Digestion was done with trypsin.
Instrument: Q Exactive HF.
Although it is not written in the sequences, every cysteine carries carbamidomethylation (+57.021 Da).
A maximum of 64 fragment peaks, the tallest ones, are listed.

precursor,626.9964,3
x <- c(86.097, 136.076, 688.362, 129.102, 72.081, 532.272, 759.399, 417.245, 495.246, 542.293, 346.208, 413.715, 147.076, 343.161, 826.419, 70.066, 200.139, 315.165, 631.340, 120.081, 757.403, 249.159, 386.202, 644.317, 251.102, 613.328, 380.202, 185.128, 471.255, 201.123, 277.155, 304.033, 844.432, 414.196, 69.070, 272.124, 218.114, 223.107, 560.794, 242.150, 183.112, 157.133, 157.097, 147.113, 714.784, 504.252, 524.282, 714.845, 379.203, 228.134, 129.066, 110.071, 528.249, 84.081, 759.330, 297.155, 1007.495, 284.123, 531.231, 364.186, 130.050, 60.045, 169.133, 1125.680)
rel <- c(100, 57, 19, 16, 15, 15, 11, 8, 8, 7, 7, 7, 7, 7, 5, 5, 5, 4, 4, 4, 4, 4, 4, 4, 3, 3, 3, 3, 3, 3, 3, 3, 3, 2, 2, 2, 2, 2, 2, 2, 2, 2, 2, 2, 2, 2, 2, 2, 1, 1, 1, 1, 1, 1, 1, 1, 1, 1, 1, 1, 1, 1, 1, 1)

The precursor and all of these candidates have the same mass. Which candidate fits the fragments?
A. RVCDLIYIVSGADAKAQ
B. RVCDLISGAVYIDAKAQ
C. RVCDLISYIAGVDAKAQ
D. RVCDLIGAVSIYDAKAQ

C

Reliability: 99%
Labelled peaks:
* 147.076 = y1
* 218.114 = y2
* 346.208 = y3
* 417.245 = y4
* 532.272 = y5
* 631.340 = y6
* 688.362 = y7
* 759.399 = y8
* 380.202 = y8 2+
* 531.231 = b4
* 644.317 = b5
* 757.403 = b6
* 379.203 = b6 2+
* 844.432 = b7
* 1007.495 = b8
* 504.252 = b8 2+
* 560.794 = b9 2+
* 129.066 = y1-H2O
* 130.050 = y1-NH3
* 613.328 = y6-H2O
* 120.081 = b2-NH3 2+
* 826.419 = b7-H2O
* 413.715 = b7-H2O 2+
* 495.246 = b8-H2O 2+
* 129.102 = internal-GV-CO
* 157.097 = internal-GV
* 157.133 = internal-IA-CO
* 183.112 = internal-IS-H2O
* 185.128 = internal-IA
* 200.139 = internal-AK
* 201.123 = internal-IS
* 223.107 = internal-SY-CO
* 228.134 = internal-AGV
* 242.150 = internal-IAG
* 249.159 = internal-YI-CO
* 251.102 = internal-SY
* 272.124 = internal-GVD
* 277.155 = internal-YI
* 315.165 = internal-DAK
* 343.161 = internal-AGVD
* 364.186 = internal-ISY
* 386.202 = internal-DAKA
* 60.045 = immonium S
* 72.081 = immonium V
* 84.081 = immonium K-NH3
* 86.097 = immonium L/I
* 136.076 = immonium Y